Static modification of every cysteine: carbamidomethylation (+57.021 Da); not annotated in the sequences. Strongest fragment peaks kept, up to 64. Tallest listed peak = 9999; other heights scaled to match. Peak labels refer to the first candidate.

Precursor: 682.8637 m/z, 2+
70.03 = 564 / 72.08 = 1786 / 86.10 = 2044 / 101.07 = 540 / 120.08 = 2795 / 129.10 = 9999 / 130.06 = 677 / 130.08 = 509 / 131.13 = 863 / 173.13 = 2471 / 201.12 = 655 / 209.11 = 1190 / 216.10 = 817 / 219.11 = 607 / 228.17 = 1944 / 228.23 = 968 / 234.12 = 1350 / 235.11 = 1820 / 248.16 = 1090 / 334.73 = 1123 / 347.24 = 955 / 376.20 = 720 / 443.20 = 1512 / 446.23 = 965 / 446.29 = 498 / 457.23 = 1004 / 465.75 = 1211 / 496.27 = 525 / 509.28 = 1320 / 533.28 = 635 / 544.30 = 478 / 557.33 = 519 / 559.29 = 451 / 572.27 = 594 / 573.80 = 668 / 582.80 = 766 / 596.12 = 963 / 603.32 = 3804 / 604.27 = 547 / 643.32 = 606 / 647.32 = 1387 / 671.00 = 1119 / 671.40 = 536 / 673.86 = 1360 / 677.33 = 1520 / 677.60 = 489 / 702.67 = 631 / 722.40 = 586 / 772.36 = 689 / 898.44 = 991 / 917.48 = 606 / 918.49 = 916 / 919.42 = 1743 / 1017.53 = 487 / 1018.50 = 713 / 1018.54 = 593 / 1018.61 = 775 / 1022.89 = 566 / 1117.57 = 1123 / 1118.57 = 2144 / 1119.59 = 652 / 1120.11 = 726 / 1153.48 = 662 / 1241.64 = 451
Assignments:
248.16  y(2)
722.40  y(6)
228.17  b(2)
643.32  b(5)
1117.57  b(9)
559.29  b(9)++
129.10  y(1)-H2O
130.08  y(1)-NH3
673.86  p-H2O++
72.08  imm(V)
86.10  imm(L/I)
First choice: KVDHYLTPYTK
Match probability: 90%
Other possibilities: none
Calculated mass: 1363.7136 Da | Precursor error: -0.6 ppm | Explained intensity: 29% | Bond coverage: 3 of 10 | Neutral mass: 1363.713 Da

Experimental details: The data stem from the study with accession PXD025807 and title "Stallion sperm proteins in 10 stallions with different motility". Organism: Equus caballus. The sample: material: spermatozoa; method: reversed-phase UHPLC, positive ESI, Q-TOF, auto MS/MS, label-free. Protease for the digest: trypsin. Fragmentation = CID.